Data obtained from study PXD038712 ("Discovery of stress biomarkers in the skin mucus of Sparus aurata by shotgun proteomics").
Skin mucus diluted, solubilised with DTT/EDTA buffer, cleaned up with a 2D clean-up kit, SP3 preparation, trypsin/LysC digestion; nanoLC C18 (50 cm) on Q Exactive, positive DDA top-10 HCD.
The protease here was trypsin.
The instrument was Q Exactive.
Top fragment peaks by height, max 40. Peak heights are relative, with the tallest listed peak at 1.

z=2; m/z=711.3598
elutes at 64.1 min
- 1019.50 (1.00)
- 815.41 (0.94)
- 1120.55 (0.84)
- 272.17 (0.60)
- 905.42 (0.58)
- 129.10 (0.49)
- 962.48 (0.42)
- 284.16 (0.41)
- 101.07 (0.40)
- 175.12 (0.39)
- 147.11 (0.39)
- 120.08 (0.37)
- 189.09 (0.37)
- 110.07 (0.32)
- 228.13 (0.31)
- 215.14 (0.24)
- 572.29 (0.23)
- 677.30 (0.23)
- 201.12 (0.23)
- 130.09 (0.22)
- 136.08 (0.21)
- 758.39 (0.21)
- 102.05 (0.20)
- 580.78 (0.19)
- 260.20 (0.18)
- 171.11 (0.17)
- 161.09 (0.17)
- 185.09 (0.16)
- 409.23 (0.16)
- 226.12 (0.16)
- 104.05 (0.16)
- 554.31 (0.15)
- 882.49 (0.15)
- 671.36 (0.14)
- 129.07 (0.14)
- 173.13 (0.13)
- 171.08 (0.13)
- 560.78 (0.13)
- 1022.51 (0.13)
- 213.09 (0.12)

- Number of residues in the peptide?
  13 residues long.

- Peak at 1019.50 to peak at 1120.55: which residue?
  The match is threonine (T): gap 101.05, residue mass 101.05.

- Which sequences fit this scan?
  TSITGFGSVYHPR (secure, 99%)

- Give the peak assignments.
  175.12 = y(1) | 272.17 = y(2) | 409.23 = y(3) | 572.29 = y(4) | 671.36 = y(5) | 758.39 = y(6) | 815.41 = y(7) | 962.48 = y(8) | 1019.50 = y(9) | 1120.55 = y(10) | 560.78 = y(10)²⁺ | 189.09 = b(2) | 171.08 = b(2)-H2O | 284.16 = b(3)-H2O | 161.09 = a(2) | 173.13 = internal-SI-CO | 201.12 = internal-SI | 215.14 = internal-IT | 110.07 = imm H | 120.08 = imm F | 136.08 = imm Y

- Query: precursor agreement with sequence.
  The theoretical value, m/z 711.3622, yields a relative error of -3.4 ppm.

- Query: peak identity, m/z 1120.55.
  That peak, m/z 1120.55, is y(10): the last 10 residues (TGFGSVYHPR), charge 1+.

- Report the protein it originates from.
  Spermatogenesis-associated serine-rich protein 2-like (spats2, A0A671U430), residues 351 to 363.

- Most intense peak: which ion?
  m/z 1019.50 is y(9): the last 9 residues (GFGSVYHPR), charge 1+.